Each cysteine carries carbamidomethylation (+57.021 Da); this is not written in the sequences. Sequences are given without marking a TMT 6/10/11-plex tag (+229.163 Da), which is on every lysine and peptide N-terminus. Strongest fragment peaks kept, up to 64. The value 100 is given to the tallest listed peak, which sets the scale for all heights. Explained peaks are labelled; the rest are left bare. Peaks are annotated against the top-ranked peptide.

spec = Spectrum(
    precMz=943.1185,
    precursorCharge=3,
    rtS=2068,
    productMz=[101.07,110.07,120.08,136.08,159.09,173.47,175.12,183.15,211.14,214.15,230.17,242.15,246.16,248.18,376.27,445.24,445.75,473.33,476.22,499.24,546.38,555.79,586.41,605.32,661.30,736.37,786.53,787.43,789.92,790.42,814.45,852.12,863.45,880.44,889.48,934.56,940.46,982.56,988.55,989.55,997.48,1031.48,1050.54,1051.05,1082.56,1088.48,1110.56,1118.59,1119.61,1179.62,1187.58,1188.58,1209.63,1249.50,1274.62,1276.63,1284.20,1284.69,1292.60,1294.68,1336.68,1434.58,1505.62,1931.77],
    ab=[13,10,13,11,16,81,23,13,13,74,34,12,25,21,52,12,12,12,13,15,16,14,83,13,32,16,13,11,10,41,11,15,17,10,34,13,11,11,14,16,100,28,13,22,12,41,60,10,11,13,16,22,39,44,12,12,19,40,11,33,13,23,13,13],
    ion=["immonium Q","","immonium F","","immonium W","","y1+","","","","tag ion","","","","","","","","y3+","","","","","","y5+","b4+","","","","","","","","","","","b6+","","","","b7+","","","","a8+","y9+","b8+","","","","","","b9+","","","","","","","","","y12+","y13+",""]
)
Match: TFEEFGGIVLAN[Deamidated]ACGPCIGQWDR, probability 0.80

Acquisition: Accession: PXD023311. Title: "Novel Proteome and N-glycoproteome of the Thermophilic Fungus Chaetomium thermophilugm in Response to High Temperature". Source organism: Thermochaetoides thermophila. The protease used was trypsin. Instrument used: Q Exactive Plus. Fragmentation used: HCD.